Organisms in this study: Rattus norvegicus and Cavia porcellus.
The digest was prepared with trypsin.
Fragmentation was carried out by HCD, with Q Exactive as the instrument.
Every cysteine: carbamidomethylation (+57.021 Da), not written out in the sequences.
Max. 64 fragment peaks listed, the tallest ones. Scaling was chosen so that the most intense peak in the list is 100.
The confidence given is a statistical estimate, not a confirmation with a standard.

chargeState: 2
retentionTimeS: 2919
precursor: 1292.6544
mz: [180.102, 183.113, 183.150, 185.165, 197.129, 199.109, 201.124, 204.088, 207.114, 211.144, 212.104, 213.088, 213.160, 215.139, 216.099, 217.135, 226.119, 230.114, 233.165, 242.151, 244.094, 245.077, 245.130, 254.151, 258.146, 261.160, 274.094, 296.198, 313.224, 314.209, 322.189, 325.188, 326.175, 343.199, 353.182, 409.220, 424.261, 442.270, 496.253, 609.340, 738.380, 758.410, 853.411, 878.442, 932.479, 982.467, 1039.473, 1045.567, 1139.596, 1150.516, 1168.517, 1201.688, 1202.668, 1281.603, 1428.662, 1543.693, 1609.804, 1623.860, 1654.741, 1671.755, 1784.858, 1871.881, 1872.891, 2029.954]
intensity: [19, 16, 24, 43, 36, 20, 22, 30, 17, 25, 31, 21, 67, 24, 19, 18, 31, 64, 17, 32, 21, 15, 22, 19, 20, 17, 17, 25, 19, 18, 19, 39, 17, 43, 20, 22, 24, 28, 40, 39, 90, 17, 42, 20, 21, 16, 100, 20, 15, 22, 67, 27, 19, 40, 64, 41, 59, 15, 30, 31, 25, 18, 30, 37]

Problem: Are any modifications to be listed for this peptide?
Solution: No modifications to list.

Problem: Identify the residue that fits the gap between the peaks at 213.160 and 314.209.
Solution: A difference of 101.049 is observed; it matches threonine (T), residue mass 101.048.

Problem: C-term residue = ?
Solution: R = arginine.

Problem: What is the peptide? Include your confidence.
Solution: {"VLTQIGTSIQDFIEGEDELSSFR": "99%"}

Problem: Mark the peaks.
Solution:
y2	322.189
y3	409.220
y4	496.253
y5	609.340
y6	738.380
y7	853.411
y8	982.467
y9	1039.473
y10	1168.517
y11	1281.603
y12	1428.662
y13	1543.693
y14	1671.755
y15	1784.858
y16	1871.881
y18	2029.954
b2	213.160
b3	314.209
b4	442.270
y10-H2O	1150.516
y14-NH3	1654.741
b3-H2O	296.198
b4-H2O	424.261
b11-NH3	1139.596
a2	185.165
int(SI-H2O)	183.113
int(LT-H2O)	197.129
int(SI)	201.124
int(TQ-H2O)	212.104
int(LT)	215.139
int(QD-CO)	216.099
int(TQ)	230.114
int(FI-CO)	233.165
int(QI)	242.151
int(QD)	244.094
int(ED)	245.077
int(FI)	261.160
int(LTQ-H2O)	325.188
int(LTQ)	343.199
y16 isotope	1872.891

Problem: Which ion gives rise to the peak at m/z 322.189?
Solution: You are looking at y2 at m/z 322.189, which corresponds to the last 2 residues (FR), charge 1+.

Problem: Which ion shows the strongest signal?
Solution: The signal at m/z 1039.473 corresponds to y9, namely the last 9 residues (GEDELSSFR), charge 1+.